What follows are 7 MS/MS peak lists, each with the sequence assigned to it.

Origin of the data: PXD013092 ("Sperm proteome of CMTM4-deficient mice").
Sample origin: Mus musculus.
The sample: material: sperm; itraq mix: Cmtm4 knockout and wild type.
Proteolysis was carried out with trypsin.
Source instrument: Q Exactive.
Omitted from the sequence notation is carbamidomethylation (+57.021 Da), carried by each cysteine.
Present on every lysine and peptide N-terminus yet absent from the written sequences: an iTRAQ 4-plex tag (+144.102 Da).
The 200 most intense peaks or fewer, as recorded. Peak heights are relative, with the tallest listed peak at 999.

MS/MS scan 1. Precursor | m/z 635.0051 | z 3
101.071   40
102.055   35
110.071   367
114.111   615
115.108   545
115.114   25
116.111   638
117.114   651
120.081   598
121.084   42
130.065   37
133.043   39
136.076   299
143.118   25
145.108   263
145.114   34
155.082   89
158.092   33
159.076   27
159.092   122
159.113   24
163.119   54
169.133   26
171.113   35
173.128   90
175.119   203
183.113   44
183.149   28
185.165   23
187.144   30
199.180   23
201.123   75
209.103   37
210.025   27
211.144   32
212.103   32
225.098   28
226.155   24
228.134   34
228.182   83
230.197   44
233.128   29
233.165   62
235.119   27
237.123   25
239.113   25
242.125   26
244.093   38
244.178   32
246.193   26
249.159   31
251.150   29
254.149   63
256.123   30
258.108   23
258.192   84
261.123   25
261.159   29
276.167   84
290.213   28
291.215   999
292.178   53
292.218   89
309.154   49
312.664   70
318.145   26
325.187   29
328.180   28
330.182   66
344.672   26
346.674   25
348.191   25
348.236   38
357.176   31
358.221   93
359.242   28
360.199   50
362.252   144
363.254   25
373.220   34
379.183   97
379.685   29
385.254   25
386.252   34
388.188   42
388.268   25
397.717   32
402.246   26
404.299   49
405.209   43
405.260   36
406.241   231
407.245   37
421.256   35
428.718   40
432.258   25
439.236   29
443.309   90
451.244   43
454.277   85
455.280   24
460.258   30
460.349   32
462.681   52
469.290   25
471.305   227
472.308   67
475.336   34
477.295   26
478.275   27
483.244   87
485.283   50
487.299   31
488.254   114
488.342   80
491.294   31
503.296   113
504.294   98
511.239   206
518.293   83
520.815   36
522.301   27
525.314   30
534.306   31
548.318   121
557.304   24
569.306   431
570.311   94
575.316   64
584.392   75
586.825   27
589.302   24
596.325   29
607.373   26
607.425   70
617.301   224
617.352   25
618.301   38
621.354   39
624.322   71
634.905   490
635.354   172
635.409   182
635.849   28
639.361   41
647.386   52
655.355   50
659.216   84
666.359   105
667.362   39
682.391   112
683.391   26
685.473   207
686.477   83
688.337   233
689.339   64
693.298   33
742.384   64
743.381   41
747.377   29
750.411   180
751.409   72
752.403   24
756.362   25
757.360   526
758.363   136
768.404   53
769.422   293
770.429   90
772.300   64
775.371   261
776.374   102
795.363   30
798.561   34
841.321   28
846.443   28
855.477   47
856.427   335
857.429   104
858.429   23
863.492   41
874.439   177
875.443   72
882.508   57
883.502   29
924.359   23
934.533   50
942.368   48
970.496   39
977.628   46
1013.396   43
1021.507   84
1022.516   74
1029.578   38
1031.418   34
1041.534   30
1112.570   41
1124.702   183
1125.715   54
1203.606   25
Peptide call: SQQEASVFLSLYDK, probability 99%
Calculated monoisotopic mass: 1901.9978 Da; Backbone bonds with an ion: 12 of 13; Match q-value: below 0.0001
Fragment assignments: 291.22: y1 | 117.11: reporter ion | 116.11: reporter ion | 114.11: reporter ion | 120.08: Imm-F | 115.11: reporter ion | 757.36: b6-18 | 569.31: y3 | 856.43: b7-18 | 136.08: Imm-Y | 769.42: y5 | 145.11: whole tag | 775.37: b6 | 688.34: b5 | 406.24: y2 | 617.30: b4 | 874.44: b7 | 758.36: b6-18 iso1 | 488.25: b3 | 682.39: y4 | 857.43: b7-18 iso1 | 776.37: b6 iso1 | 570.31: y3 iso1 | 173.13: int. LS-28 | 770.43: y5 iso1 | 292.22: y1 iso1 | 1021.51: b8 | 201.12: int. LS | 1022.52: b8 iso1 | 875.44: b7 iso1 | 330.18: int. FLS-18 | 689.34: b5 iso1 | 233.17: int. FL-28 | 882.51: y6 | 360.20: b2 | 183.11: int. LS-18 | 121.08: Imm-F iso1 | 101.07: Imm-Q | 1029.58: y7 | 618.30: b4 iso1 | 407.25: y2 iso1 | 102.06: Imm-E | 460.26: a3 | 747.38: a6 | 261.16: int. FL | 846.44: a7 | 159.08: int. AS | 683.39: y4 iso1 | 348.19: int. FLS | 1203.61: b10-18 | 115.11: reporter ion | 752.40: y5-17 | 589.30: a4 | 858.43: b7-18 iso2 | 258.11: int. QE

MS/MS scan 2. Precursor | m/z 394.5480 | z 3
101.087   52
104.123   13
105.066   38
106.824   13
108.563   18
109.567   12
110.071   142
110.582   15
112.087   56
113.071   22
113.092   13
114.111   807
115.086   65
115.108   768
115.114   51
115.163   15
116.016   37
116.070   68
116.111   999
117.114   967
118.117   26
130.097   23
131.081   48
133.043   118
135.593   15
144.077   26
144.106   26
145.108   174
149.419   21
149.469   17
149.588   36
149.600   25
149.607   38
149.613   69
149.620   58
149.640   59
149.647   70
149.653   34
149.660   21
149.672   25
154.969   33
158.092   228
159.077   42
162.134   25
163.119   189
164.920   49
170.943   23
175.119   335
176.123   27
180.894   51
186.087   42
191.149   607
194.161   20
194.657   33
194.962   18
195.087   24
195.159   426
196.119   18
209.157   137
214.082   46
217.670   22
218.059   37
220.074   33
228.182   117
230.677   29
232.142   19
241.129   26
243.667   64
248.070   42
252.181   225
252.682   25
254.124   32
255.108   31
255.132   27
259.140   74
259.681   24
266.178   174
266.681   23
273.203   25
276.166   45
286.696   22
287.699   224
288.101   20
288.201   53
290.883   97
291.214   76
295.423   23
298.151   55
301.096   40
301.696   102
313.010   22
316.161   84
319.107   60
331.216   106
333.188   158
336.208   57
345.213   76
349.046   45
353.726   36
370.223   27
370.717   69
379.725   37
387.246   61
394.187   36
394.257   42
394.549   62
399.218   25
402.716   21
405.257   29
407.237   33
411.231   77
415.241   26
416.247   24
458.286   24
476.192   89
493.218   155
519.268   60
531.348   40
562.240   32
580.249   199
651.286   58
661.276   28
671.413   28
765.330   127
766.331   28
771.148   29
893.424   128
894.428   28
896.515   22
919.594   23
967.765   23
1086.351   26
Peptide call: KNASCGTR, probability 99%
Calculated monoisotopic mass: 1180.6226 Da; Backbone bonds with an ion: 7 of 7; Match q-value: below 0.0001
Fragment assignments: 116.11: reporter ion | 117.11: reporter ion | 114.11: reporter ion | 115.11: reporter ion | 175.12: y1 | 158.09: y1-17 | 580.25: y5 | 145.11: whole tag | 266.18: b2(2+) | 333.19: y3 | 493.22: y4 | 209.16: b1(2+) | 765.33: y7 | 133.04: Imm-C(cam) | 301.70: b3(2+) | 476.19: y4-17 | 316.16: y3-17 | 345.21: b4(2+) | 259.14: y2-17 | 394.55: p(3+) | 319.11: int. ASC | 651.29: y6 | 336.21: b4-18(2+) | 112.09: Imm-R-17 | 115.11: reporter ion | 276.17: y2 | 531.35: b2 | 301.10: int. ASC-18 | 562.24: y5-18 | 671.41: b4-18 | 766.33: y7 iso1 | 176.12: y1 iso1 | 118.12: reporter ion iso1 | 266.68: b2(2+) iso1 | 113.09: Imm-R-17 iso1

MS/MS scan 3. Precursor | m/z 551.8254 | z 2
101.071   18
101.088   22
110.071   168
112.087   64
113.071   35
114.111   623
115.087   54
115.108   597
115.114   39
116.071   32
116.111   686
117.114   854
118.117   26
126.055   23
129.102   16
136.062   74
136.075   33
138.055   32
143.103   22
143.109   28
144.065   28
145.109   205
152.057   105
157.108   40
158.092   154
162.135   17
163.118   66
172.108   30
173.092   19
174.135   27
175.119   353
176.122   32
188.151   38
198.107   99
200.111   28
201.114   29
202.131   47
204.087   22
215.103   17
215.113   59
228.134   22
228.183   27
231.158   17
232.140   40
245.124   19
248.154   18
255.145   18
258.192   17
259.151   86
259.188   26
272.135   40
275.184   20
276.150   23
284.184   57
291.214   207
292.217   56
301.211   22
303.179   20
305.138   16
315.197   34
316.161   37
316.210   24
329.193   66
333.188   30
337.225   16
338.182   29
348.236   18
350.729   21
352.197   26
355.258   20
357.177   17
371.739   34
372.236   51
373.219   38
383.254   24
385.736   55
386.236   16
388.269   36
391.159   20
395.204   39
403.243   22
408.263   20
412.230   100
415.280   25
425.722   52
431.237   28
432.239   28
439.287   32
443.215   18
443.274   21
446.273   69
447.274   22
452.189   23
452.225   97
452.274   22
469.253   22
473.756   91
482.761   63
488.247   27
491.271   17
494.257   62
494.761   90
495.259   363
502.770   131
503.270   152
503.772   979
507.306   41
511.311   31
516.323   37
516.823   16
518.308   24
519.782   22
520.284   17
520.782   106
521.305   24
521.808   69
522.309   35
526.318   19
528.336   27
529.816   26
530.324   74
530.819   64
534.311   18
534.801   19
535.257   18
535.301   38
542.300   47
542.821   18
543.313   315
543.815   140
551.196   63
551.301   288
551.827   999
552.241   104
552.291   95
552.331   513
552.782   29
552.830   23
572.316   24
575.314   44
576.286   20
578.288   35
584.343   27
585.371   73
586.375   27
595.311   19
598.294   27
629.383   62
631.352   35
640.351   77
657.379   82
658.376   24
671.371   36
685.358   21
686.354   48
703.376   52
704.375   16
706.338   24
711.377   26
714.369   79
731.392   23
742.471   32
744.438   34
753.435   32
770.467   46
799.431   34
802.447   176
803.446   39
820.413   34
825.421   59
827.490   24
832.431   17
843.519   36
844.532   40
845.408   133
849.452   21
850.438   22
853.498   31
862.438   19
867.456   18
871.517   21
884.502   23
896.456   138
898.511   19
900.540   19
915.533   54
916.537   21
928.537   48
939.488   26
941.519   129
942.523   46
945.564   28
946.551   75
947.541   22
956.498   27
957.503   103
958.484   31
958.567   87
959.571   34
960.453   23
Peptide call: RVQELTGR, probability 99%
Calculated monoisotopic mass: 1101.6376 Da; Backbone bonds with an ion: 7 of 7; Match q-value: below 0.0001
Fragment assignments: 551.83: p(2+) | 117.11: reporter ion | 116.11: reporter ion | 114.11: reporter ion | 115.11: reporter ion | 552.33: p(2+) iso1 | 175.12: y1 | 543.31: p-17(2+) | 145.11: whole tag | 802.45: y7 | 158.09: y1-17 | 543.82: p-17(2+) iso1 | 657.38: b4 | 640.35: b4-17 | 446.27: y4 | 329.19: b4(2+) | 112.09: Imm-R-17 | 629.38: a4 | 215.11: y2-17 | 385.74: b5(2+) | 703.38: y6 | 928.54: b7 | 686.35: y6-17 | 770.47: b5 | 575.31: y5 | 157.11: y1-18 | 232.14: y2 | 115.11: reporter ion | 803.45: y7 iso1 | 316.16: y3-17 | 843.52: a6 | 176.12: y1 iso1 | 753.44: b5-17 | 742.47: a5 | 853.50: b6-18 | 511.31: b3-17 | 333.19: y3 | 528.34: b3 | 118.12: reporter ion iso1 | 383.25: b2-17 | 552.83: p(2+) iso2 | 301.21: b1 | 447.27: y4 iso1 | 871.52: b6 | 685.36: y6-18 | 900.54: a7 | 542.82: p-18(2+) | 101.07: Imm-Q | 357.18: int. VQE | 386.24: b5(2+) iso1 | 704.38: y6 iso1

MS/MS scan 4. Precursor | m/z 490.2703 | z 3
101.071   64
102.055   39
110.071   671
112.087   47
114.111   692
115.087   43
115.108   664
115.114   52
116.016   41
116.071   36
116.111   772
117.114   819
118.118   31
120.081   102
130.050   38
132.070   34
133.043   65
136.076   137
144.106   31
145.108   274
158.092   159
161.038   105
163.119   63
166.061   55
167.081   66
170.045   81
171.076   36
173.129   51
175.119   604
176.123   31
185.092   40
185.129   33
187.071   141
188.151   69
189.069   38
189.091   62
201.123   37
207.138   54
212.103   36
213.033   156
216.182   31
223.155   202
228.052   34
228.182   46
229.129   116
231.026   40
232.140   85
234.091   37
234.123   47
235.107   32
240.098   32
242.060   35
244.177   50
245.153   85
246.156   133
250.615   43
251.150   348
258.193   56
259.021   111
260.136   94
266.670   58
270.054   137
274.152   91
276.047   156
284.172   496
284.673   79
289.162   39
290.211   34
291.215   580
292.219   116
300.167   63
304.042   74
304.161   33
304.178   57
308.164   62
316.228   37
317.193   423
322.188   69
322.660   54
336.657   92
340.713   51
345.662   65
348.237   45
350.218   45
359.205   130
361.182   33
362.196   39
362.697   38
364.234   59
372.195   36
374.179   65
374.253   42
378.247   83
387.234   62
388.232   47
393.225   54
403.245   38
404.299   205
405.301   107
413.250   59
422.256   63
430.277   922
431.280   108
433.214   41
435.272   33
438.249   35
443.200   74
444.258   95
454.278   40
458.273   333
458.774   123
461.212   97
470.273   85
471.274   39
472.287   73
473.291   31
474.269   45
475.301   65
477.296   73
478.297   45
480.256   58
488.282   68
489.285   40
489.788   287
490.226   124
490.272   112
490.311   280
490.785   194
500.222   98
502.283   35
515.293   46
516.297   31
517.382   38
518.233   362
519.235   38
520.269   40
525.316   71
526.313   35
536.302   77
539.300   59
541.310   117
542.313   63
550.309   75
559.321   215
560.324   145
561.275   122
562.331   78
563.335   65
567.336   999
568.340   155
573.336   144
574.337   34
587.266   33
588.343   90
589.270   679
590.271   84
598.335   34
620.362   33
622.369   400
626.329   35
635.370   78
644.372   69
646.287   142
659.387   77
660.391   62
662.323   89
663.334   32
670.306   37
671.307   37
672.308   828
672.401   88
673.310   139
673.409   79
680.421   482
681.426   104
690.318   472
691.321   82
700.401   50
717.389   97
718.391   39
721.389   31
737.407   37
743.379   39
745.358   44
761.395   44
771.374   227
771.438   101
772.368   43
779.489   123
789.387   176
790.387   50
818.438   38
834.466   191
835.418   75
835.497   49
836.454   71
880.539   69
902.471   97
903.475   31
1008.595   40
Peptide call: DNSGATVLHLAAR, probability 99%
Calculated monoisotopic mass: 1467.7916 Da; Backbone bonds with an ion: 12 of 12; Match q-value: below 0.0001
Fragment assignments: 567.34: y5 | 430.28: y4 | 672.31: b6-18 | 117.11: reporter ion | 116.11: reporter ion | 114.11: reporter ion | 589.27: b5 | 110.07: Imm-H | 115.11: reporter ion | 175.12: y1 | 284.17: y5(2+) | 680.42: y6 | 690.32: b6 | 317.19: y3 | 518.23: b4 | 251.15: int. LH | 145.11: whole tag | 771.37: b7-18 | 223.16: int. LH-28 | 789.39: b7 | 158.09: y1-17 | 568.34: y5 iso1 | 673.31: b6-18 iso1 | 246.16: y2 | 779.49: y7 | 561.28: a5 | 229.13: y2-17 | 490.27: p(3+) | 431.28: y4 iso1 | 681.43: y6 iso1 | 500.22: b4-18 | 902.47: b8 | 461.21: b3 | 260.14: b1 | 662.32: a6 | 232.14: a1 | 590.27: b5 iso1 | 691.32: b6 iso1 | 284.67: y5(2+) iso1 | 550.31: y5-17 | 443.20: b3-18 | 880.54: y8 | 322.19: int. HLA | 374.18: b2 | 300.17: y3-17 | 364.23: int. LHL | 413.25: y4-17 | 393.23: int. HLAA | 115.11: reporter ion | 340.71: y6(2+) | 173.13: int. TV-28 | 790.39: b7 iso1 | 112.09: Imm-R-17 | 350.22: int. VLH | 761.40: a7 | 433.21: a3 | 520.27: b9(2+) | 1008.60: y10 | 519.24: b4 iso1 | 201.12: int. TV | 185.13: int. LA | 435.27: int. LHLA | 903.48: b8 iso1 | 118.12: reporter ion iso1 | 176.12: y1 iso1

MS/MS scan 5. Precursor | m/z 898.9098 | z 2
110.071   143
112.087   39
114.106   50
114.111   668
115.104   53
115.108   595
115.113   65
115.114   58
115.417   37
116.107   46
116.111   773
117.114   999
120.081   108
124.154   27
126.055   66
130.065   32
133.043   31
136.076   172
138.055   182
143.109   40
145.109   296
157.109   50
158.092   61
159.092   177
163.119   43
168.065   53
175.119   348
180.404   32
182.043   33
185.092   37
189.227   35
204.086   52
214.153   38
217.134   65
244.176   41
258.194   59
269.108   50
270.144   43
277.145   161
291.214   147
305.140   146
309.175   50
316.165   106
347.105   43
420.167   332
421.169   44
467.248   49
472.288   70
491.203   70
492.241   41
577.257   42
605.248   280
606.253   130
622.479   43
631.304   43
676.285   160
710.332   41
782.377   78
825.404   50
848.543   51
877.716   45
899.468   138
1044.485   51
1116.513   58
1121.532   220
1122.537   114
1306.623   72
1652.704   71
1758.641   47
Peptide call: CDANAPFAQWSTER, probability 99%
Calculated monoisotopic mass: 1795.8070 Da; Backbone bonds with an ion: 7 of 13; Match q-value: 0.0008
Fragment assignments: 117.11: reporter ion | 116.11: reporter ion | 114.11: reporter ion | 115.11: reporter ion | 175.12: y1 | 420.17: b2 | 145.11: whole tag | 605.25: b4 | 1121.53: y9 | 159.09: Imm-W | 277.15: a1 | 676.29: b5 | 305.14: b1 | 606.25: b4 iso1 | 1122.54: y9 iso1 | 120.08: Imm-F | 316.17: int. APF | 1306.62: y11 | 491.20: b3 | 115.11: reporter ion | 158.09: y1-17 | 115.11: reporter ion | 115.10: reporter ion | 114.11: reporter ion | 157.11: y1-18 | 116.11: reporter ion | 421.17: b2 iso1 | 492.24: y4 | 112.09: Imm-R-17 | 133.04: Imm-C(cam)

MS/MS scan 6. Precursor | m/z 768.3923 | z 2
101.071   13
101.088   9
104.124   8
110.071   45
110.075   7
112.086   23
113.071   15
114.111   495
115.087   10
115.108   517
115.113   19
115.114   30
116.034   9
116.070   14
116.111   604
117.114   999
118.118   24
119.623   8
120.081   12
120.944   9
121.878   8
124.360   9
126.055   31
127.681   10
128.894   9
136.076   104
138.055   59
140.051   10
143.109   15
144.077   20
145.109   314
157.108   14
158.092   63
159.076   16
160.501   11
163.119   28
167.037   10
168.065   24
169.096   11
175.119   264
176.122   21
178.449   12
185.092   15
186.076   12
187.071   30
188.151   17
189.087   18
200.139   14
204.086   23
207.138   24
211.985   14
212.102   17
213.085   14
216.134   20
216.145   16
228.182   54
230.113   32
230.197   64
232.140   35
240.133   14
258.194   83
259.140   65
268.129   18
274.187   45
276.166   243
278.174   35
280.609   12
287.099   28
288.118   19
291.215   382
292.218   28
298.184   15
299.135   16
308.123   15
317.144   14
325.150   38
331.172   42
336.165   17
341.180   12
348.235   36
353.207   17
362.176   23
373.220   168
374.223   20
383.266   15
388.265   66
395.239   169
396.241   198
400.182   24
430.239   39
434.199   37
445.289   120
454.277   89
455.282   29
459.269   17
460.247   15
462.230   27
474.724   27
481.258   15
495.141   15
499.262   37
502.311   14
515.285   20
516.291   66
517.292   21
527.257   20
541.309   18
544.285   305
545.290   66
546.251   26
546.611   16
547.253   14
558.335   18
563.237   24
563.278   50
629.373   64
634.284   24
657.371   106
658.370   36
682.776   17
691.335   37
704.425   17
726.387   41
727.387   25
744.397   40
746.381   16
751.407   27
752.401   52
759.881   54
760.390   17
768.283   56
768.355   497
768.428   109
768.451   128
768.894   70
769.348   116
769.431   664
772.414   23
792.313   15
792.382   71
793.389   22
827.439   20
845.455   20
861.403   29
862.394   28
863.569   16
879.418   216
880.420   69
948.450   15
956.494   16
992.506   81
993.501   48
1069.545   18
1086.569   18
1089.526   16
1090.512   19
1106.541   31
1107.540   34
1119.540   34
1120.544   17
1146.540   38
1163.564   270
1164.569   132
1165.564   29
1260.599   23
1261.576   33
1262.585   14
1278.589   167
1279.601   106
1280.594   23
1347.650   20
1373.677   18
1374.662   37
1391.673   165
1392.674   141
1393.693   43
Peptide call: LDGNLSTQTGETR, probability 99%
Calculated monoisotopic mass: 1534.7709 Da; Backbone bonds with an ion: 11 of 12; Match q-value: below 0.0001
Fragment assignments: 117.11: reporter ion | 116.11: reporter ion | 115.11: reporter ion | 114.11: reporter ion | 145.11: whole tag | 544.29: b4 | 1163.56: y11 | 175.12: y1 | 276.17: y2 | 879.42: y8 | 373.22: b2 | 1278.59: y12 | 1164.57: y11 iso1 | 657.37: b5 | 1279.60: y12 iso1 | 258.19: b1 | 992.51: y9 | 792.38: y7 | 880.42: y8 iso1 | 516.29: a4 | 545.29: b4 iso1 | 259.14: y2-17 | 629.37: a5 | 230.20: a1 | 158.09: y1-17 | 759.88: p-17(2+) | 563.28: y5 | 993.50: y9 iso1 | 726.39: b6-18 | 744.40: b6 | 430.24: b3 | 1146.54: y11-17 | 691.34: y6 | 658.37: b5 iso1 | 1107.54: y10 iso1 | 1261.58: y12-17 | 230.11: int. TQ | 1106.54: y10 | 187.07: int. GE | 115.11: reporter ion | 861.40: y8-18 | 1165.56: y11 iso2 | 287.10: int. DGN | 862.39: y8-17 | 462.23: y4 | 546.25: y5-17 | 727.39: b6-18 iso1 | 118.12: reporter ion iso1 | 400.18: int. DGNL | 1280.59: y12 iso2 | 112.09: Imm-R-17 | 793.39: y7 iso1 | 176.12: y1 iso1 | 517.29: a4 iso1 | 827.44: b7-18 | 374.22: b2 iso1 | 845.46: b7 | 527.26: b4-17 | 288.12: int. TGE | 115.11: reporter ion | 189.09: int. ST | 212.10: int. TQ-18 | 159.08: int. TG | 1089.53: y10-17 | 299.14: int. STQ-18 | 1262.59: y12-17 iso1 | 547.25: y5-17 iso1 | 317.14: int. STQ | 157.11: y1-18 | 101.07: Imm-Q

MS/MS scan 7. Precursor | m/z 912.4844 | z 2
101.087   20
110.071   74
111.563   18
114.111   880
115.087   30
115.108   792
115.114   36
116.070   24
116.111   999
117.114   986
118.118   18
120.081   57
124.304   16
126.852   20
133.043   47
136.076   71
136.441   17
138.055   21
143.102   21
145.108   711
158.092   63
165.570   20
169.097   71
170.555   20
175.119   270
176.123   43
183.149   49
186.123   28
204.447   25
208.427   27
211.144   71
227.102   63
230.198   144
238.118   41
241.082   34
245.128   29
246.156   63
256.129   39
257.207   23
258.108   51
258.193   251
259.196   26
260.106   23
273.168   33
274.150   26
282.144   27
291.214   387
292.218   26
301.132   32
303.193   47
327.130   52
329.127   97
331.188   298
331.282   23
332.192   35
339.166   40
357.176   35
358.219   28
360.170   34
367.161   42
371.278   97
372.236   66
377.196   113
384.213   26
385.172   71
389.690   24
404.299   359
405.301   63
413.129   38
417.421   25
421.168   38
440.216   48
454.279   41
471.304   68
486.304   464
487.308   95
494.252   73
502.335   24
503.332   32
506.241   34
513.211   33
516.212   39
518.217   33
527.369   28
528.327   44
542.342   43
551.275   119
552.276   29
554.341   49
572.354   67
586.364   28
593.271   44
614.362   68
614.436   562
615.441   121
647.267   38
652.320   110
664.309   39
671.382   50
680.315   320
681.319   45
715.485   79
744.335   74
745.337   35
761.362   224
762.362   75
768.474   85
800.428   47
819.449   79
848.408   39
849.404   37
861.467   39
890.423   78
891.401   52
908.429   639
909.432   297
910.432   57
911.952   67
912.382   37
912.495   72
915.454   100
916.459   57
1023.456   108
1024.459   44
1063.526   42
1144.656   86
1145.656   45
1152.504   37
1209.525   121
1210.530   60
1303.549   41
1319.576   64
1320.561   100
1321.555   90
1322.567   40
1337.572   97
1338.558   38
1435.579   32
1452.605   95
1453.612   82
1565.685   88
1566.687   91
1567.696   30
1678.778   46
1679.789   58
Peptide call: WYGEPACTTPILK, probability 99%
Calculated monoisotopic mass: 1822.9531 Da; Backbone bonds with an ion: 9 of 12; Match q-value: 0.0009
Fragment assignments: 116.11: reporter ion | 117.11: reporter ion | 114.11: reporter ion | 115.11: reporter ion | 145.11: whole tag | 614.44: y4 | 291.21: y1 | 404.30: y2 | 680.32: b4 | 331.19: b1 | 615.44: y4 iso1 | 551.28: b3 | 652.32: a4 | 329.13: int. PAC | 1144.66: y9 | 715.49: y5 | 494.25: b2 | 136.08: Imm-Y | 405.30: y2 iso1 | 133.04: Imm-C(cam) | 303.19: a1 | 681.32: b4 iso1 | 1145.66: y9 iso1 | 848.41: b6 | 849.40: b6 iso1 | 115.11: reporter ion | 332.19: b1 iso1 | 552.28: b3 iso1 | 292.22: y1 iso1 | 118.12: reporter ion iso1